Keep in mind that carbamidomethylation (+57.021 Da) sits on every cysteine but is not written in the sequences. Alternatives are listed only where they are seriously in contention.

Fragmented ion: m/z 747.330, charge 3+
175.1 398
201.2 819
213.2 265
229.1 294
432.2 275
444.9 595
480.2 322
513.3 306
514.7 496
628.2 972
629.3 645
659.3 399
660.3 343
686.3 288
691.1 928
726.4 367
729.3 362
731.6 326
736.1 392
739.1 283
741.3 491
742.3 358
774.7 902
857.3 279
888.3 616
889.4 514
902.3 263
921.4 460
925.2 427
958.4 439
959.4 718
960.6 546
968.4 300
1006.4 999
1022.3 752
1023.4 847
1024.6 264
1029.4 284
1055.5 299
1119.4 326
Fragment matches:
175.1 y1
229.1 b2
432.2 y3
444.9 b7++
480.2 b8++
513.3 b4
628.2 b5
659.3 y5
888.3 b7
921.4 y7
959.4 b8
1006.4 y16++
1022.3 y8
1119.4 b9
Candidates:
1. DIFHDLM(ox)ACVTM(ox)DNLQER (confident)
Modifications: oxidation on M7 and oxidation on M12
Elemental formula: C92H146N26O33S3
Calculated monoisotopic mass: 2238.9708 Da
Cleavages seen: 11 of 17
Organism: Homo sapiens
Residues the ladder does not order: D1-I2, F3-H4, L6-M7, M12-D13, N14-L15, Q16-E17

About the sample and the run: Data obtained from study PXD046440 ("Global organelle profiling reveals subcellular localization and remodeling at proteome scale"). Species listed for the study: Homo sapiens and Human coronavirus OC43. The sample: strain: HEK293; material: cells. The digest was prepared with trypsin. MS2 spectra: HCD, acquired on Orbitrap Fusion Lumos. Expect fragment mass errors of up to 0.5 m/z.